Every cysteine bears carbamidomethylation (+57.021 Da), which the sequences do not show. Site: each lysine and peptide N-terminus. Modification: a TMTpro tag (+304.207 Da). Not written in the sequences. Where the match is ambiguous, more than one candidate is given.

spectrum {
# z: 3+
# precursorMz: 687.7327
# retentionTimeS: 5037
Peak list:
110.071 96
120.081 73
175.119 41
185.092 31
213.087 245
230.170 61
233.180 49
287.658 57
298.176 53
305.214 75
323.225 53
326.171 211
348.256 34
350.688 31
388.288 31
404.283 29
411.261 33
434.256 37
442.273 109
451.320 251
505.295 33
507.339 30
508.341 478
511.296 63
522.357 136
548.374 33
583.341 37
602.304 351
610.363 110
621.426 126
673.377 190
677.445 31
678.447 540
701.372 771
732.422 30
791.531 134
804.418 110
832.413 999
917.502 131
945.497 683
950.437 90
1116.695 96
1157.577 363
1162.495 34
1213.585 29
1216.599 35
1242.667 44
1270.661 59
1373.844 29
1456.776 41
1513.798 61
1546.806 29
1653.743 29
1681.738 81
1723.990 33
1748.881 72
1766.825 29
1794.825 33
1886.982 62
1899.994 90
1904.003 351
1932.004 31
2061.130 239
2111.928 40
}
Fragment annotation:
832.413	b4
701.372	b3
945.497	b5
678.447	y4
508.341	y2
1157.577	b7
602.304	b2
451.320	y1
213.087	internal PD
326.171	internal LPD
673.377	a3
791.531	y5
917.502	a5
621.426	y3
804.418	a4
442.273	b1
1116.695	y8
110.071	imm. H
305.214	tag ion
1270.661	b8
1242.667	a8
185.092	internal PD-CO
Best candidate: HCVMLPDLLGLGK
Match confidence: confident
Matched intensity: 71%
Cleavages seen: 11 of 12
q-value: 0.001
Taxon: Rattus norvegicus
Measured neutral mass: 2060.176 Da
Cleavage: one end was not made by the enzyme

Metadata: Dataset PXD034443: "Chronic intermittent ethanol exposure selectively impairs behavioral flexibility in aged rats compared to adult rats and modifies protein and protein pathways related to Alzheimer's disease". Source species: Rattus norvegicus. enzyme=trypsin. Recorded on Q Exactive HF.